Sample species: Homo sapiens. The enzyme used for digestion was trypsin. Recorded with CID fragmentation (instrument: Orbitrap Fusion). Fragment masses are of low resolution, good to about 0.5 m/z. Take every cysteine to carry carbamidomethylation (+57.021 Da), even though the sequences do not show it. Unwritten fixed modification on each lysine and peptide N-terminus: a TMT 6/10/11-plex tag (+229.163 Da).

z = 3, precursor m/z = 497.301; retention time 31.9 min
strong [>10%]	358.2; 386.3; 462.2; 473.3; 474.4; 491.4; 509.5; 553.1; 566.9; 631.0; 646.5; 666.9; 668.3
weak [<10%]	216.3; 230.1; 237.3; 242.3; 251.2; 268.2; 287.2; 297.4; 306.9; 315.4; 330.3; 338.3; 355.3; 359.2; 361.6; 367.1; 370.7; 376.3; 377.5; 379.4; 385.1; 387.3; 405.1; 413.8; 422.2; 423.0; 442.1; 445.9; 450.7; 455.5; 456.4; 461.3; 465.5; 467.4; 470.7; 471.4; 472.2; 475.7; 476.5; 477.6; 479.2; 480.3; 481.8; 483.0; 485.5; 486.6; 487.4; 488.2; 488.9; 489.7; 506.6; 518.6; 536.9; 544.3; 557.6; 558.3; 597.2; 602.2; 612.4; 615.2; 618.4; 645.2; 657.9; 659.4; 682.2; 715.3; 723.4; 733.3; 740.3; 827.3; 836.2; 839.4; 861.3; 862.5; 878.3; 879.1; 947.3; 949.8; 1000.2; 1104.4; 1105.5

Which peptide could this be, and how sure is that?
GVPYSQRPK, confident, 99%

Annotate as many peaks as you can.
473.3 [y2], 553.1 [y7++], 386.3 [b2], 491.4 [p-H2O+++], 509.5 [b7++], 646.5 [b4], 474.4 [y2 13C], 376.3 [y1], 612.4 [y3-NH3], 237.3 [y2++], 387.3 [b2 13C], 287.2 [b1], 379.4 [y4++], 861.3 [b6], 862.5 [b6 13C], 377.5 [y1 13C]

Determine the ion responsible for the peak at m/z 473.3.
Identity of m/z 473.3: y2 - the last 2 residues (PK), charge 1+.

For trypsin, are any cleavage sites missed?
Missed cleavages: none.